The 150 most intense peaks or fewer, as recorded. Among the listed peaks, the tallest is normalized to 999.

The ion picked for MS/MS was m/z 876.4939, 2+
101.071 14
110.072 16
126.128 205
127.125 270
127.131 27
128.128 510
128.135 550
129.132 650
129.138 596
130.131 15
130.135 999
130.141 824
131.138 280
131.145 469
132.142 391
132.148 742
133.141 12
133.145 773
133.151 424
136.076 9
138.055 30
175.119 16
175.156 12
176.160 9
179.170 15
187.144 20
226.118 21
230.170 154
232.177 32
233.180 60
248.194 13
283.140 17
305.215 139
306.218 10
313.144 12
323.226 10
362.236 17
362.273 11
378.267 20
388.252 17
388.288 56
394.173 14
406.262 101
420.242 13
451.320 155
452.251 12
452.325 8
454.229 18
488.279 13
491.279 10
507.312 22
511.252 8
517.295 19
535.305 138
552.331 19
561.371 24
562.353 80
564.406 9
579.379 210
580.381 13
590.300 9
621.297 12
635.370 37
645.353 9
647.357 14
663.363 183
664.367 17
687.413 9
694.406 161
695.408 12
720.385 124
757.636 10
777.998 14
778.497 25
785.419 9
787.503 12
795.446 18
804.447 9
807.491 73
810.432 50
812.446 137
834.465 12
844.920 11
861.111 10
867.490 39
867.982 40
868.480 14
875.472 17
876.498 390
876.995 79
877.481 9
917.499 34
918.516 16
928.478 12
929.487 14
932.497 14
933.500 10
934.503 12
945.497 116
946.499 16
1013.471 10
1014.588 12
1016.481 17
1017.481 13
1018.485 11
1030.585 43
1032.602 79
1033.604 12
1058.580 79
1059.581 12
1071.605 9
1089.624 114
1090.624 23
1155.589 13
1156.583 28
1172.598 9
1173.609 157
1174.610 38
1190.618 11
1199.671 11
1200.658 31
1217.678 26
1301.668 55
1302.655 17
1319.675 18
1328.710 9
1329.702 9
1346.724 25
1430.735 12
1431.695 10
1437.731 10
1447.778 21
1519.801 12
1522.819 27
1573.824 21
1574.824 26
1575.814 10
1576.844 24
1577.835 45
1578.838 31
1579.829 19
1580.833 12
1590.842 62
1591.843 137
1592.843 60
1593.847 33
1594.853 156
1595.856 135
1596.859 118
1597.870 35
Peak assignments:
* 451.320 = y1 +K(+304.21)
* 579.379 = y2 +Q
* 694.406 = y3 +D
* 807.491 = y4 +I
* 1032.602 = y6 +PQ
* 1089.624 = y7 +G
* 1217.678 = y8 +Q
* 1346.724 = y9 +E
* 406.262 = b1 +(+304.21)-T
* 535.305 = b2 +E
* 663.363 = b3 +Q
* 720.385 = b4 +G
* 945.497 = b6 +PQ
* 1058.580 = b7 +I
* 1173.609 = b8 +D
* 1301.668 = b9 +Q
* 561.371 = y2-H2O
* 562.353 = y2-NH3
* 918.516 = y5-NH3
* 1014.588 = y6-H2O
* 1071.605 = y7-H2O
* 1199.671 = y8-H2O
* 1200.658 = y8-NH3
* 1328.710 = y9-H2O
* 517.295 = b2-H2O
* 645.353 = b3-H2O
* 928.478 = b6-NH3
* 1155.589 = b8-H2O
* 1156.583 = b8-NH3
* 378.267 = a1
* 507.312 = a2
* 635.370 = a3
* 917.499 = a6
* 1030.585 = a7
* 867.490 = prec-H2O(2+)
* 876.498 = prec(2+)
* 226.118 = internal-PQ
* 283.140 = internal-QGP
* 454.229 = internal-PQID
* 101.071 = immonium Q
* 305.215 = cleaved tag
* 126.128 = reporter
* 127.125 = reporter
* 127.131 = reporter
* 128.128 = reporter
* 128.135 = reporter
* 129.132 = reporter
* 129.138 = reporter
* 130.131 = reporter
* 130.135 = reporter
* 130.141 = reporter
* 131.138 = reporter
* 131.145 = reporter
* 132.142 = reporter
* 132.148 = reporter
* 133.141 = reporter
* 133.145 = reporter
* 133.151 = reporter
* 306.218 = cleaved tag M+1
* 452.325 = y1 M+1
* 580.381 = y2 M+1
* 664.367 = b3 M+1
* 695.408 = y3 M+1
* 876.995 = prec(2+) M+1
* 929.487 = b6-NH3 M+1
* 946.499 = b6 M+1
* 1033.604 = y6 M+1
* 1059.581 = b7 M+1
* 1090.624 = y7 M+1
* 1174.610 = b8 M+1
* 1329.702 = y9-H2O M+1
First choice: (+304.21)-TEQGPQIDQK(+304.21)
Reliability: firm, 99%
PTMs: a TMTpro tag on the N-terminus and a TMTpro tag on K10; Calculated mass: 1750.9711 Da; Mass error: +1.2 ppm; Explained intensity: 83%; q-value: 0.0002; Measured neutral mass: 1750.973 Da; Residues whose order the peaks leave open: P5-Q6

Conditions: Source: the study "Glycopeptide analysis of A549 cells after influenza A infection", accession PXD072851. Sample details: organism: Homo sapiens; influenza A virus; strain: A549; material: cells; fraction: F14. Proteins were subjected to digestion with trypsin. The data were collected using HCD fragmentation.